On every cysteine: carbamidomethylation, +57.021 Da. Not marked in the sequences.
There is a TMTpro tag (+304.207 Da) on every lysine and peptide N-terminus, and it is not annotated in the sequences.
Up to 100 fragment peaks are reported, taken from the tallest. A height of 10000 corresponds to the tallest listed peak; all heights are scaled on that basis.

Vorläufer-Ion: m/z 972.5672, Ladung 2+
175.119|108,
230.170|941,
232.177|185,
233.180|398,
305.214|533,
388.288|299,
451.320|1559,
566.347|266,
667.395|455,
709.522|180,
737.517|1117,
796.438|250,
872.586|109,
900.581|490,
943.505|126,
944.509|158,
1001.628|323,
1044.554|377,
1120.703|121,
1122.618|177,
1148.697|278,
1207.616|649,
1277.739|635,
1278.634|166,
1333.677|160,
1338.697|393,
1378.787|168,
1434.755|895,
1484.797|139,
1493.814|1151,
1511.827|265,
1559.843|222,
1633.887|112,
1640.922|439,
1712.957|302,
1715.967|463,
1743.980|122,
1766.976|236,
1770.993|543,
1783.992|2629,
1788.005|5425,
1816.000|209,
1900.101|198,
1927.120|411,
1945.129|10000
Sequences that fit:
1. KYTFETDK, confident, 99%
Molecular formula: C71[13C]21H145N13[15N]6O25 | Share of listed intensity explained: 26% | Bond coverage: 7 of 7 | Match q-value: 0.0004 | Protein: Titin (TTN, A0A9F5I8Y1) | Position in protein: 31032-31039 | Species: Python bivittatus | Residues the ladder does not order: none
Fragment assignments: 305.214 is tag ion, 451.320 is y1, 566.347 is y2, 667.395 is y3, 709.522 is a1, 737.517 is b1, 796.438 is y4, 872.586 is a2, 900.581 is b2, 943.505 is y5, 1001.628 is b3, 1044.554 is y6, 1120.703 is a4, 1148.697 is b4, 1207.616 is y7, 1277.739 is b5, 1378.787 is b6, 1493.814 is b7

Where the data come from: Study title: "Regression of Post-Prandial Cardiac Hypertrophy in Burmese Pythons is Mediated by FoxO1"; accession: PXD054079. This one is from Python bivittatus. Digestion: trypsin. What were the spectra measured on? Q Exactive HF-X. Processing: isotope clusters collapsed and converted to charge 1; other peaks left as measured.